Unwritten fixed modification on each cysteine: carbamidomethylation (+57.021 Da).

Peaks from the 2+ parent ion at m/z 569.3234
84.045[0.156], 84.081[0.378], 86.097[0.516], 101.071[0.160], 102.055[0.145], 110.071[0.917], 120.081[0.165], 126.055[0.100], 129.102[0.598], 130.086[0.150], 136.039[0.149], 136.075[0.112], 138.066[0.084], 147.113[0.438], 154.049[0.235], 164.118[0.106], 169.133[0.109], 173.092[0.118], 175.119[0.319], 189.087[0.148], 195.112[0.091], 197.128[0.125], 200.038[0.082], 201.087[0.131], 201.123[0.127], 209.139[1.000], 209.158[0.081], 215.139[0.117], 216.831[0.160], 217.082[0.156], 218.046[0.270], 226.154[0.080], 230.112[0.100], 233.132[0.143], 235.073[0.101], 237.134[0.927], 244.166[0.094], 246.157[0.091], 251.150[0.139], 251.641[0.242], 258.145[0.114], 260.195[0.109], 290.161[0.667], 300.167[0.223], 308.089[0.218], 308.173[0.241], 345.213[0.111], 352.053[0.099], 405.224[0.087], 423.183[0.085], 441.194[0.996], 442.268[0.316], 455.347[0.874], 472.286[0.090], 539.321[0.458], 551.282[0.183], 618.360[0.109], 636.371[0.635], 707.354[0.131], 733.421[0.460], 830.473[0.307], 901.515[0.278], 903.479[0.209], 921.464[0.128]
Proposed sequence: HVAPPPPPPTK [99%]
Mods: none | Molecular formula: C54H84N14O13 | Calculated mass: 1136.6342 Da | Precursor mass error: -1.7 ppm | Backbone bonds with an ion: 8 of 10 | Species: Danio rerio | Order not shown by the fragments: H1-V2, P9-T10
Annotation: 84.081 immonium K-NH3, 110.071 immonium H, 129.102 y1-H2O, 130.086 y1-NH3, 147.113 y1, 195.112 int. PP, 209.139 a2, 237.134 b2, 251.641 b5²⁺, 290.161 b3-H2O, 300.167 b6²⁺, 308.173 b3, 345.213 y3, 405.224 b4, 442.268 y4, 539.321 y5, 618.360 y6-H2O, 636.371 y6, 733.421 y7, 830.473 y8, 901.515 y9

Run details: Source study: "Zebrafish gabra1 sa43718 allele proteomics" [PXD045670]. Source species: Danio rerio. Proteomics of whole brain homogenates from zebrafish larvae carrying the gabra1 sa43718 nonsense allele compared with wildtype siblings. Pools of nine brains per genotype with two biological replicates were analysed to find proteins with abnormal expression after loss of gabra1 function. Recorded for this sample: material: whole brain homogenate. Protease: trypsin. Measurements were performed with Q Exactive as the instrument.